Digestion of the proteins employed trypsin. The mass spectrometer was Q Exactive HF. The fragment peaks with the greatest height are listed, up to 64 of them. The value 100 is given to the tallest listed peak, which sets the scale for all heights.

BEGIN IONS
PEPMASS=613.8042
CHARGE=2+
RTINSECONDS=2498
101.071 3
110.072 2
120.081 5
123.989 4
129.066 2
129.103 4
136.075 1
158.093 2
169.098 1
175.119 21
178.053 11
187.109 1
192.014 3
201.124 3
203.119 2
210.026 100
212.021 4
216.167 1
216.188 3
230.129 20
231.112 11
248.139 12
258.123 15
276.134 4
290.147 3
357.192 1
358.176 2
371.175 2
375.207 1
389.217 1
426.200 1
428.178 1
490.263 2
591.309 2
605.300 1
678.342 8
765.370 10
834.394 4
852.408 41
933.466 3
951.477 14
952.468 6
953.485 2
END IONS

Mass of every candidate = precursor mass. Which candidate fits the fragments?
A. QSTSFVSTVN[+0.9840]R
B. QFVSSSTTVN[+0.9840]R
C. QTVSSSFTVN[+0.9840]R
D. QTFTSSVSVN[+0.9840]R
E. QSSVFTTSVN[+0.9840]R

Answer: B, QFVSSSTTVN[+0.9840]R.

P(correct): 99%
Fragment annotation: a1+ = 101.071 | immonium F = 120.081 | y1-NH3+ = 158.093 | int. VS-H2O = 169.098 | y1+ = 175.119 | int. VS = 187.109 | int. TV = 201.124 | a2+ = 248.139 | b2-H2O+ = 258.123 | b2+ = 276.134 | y2+ = 290.147 | b3-H2O+ = 357.192 | b3-NH3+ = 358.176 | b3+ = 375.207 | y3+ = 389.217 | y4+ = 490.263 | y5+ = 591.309 | precursor-NH3++ = 605.300 | y6+ = 678.342 | y7+ = 765.370 | y8-H2O+ = 834.394 | y8+ = 852.408 | y9-H2O+ = 933.466 | y9+ = 951.477